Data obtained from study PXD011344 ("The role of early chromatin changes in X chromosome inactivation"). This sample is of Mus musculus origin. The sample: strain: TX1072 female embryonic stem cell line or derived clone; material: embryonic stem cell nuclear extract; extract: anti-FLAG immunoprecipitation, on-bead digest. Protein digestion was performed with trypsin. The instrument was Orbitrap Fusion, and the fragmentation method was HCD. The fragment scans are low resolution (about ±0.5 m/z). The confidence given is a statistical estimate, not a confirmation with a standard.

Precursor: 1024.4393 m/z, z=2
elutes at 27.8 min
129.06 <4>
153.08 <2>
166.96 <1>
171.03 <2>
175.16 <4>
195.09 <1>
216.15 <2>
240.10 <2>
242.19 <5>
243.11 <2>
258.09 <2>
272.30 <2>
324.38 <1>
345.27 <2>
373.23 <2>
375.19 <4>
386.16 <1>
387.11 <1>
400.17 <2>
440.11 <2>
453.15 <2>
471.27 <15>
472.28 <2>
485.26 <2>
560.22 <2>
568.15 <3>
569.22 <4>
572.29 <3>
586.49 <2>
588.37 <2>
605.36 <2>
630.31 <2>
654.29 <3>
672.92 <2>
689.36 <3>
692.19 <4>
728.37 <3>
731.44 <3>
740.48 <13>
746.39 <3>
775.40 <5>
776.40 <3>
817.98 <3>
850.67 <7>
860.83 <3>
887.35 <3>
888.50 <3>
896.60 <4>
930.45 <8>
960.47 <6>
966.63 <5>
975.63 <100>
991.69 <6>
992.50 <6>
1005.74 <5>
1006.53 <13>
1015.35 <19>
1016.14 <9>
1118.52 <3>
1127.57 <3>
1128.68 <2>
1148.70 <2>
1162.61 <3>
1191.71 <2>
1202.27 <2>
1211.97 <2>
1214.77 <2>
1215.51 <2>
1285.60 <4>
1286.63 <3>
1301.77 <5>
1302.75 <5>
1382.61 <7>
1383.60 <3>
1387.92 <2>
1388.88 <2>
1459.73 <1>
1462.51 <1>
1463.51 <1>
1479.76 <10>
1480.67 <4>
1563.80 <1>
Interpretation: KSEGS(ph)PPPEEPEVTECPR, very likely, 95%
Formula: C82H131N22O35PS | Backbone bonds with an ion: 11 of 17 | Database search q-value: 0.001 | Protein match: Signal-induced proliferation-associated 1-like protein 2 (Sipa1l2, Q80TE4) | Location: 1402-1419 | Species: Mus musculus | Stretches of unproven order: G4-S5, P8-E10, E12-V13, T14-E15, C16-P17
Peak annotations: parent-H3PO4 2+ = 975.63; parent-H2O 2+ = 1015.35; b5-H3PO4 = 471.27; y13 2+ = 740.48; y13 = 1479.76; y8 = 930.45; y12 = 1382.61; y17 2+ = 960.47; b5 = 569.22; y3 = 375.19; y1 = 175.16; y11 = 1285.60; y13 isotope = 1480.67; b6-H3PO4 = 568.15; b17-H3PO4 2+ = 888.50; y11 isotope = 1286.63; b10 = 1118.52; b7-NH3 = 746.39; y12 isotope = 1383.60; y5 = 605.36; b3 = 345.27; b5-H3PO4 isotope = 472.28; b2 = 216.15; b11 = 1215.51